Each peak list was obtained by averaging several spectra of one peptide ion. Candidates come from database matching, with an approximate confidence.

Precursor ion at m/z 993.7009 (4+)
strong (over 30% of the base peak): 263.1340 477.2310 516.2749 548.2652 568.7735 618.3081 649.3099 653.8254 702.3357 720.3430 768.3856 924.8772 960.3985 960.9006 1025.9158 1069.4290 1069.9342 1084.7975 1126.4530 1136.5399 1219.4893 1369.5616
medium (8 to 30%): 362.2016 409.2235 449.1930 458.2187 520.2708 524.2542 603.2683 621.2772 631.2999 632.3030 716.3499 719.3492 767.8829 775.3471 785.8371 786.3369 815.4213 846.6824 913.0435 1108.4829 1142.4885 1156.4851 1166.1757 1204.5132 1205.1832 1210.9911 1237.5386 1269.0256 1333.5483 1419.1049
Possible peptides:
1. VYVDATAPTFAVAEVWNSMAYDGDNKPEYDQDPHR (99%)
Modified residues: none
Formula: C176H251N45O59S
Calculated monoisotopic mass: 3970.7744 Da
Explained intensity: 69%
Fragment ions: b2 263.1340, b3 362.2016, y3 409.2235, int YVDA 449.1930, b4 477.2310, int PTFAV 516.2749, a5 520.2708, y4 524.2542, b5 548.2652, b6-H2O 631.2999, b6 649.3099, b7-H2O 702.3357, b7 720.3430, y13^2 785.8371, y13^2 isotope 786.3369, y23^3 913.0435, y15^2 924.8772, y16^2 960.3985, y16^2 isotope 960.9006, y17^2 1025.9158, y18^2 1069.4290, y18^2 isotope 1069.9342, y28^3 1084.7975, y29^3 1108.4829, y19^2 1126.4530, b11 1136.5399, y9 1156.4851, y20-NH3^2 1210.9911, y20^2 1219.4893, y21^2 1269.0256, y22^2 1333.5483

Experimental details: The biological source of the sample is Zea mays. Fragmentation was carried out by CID.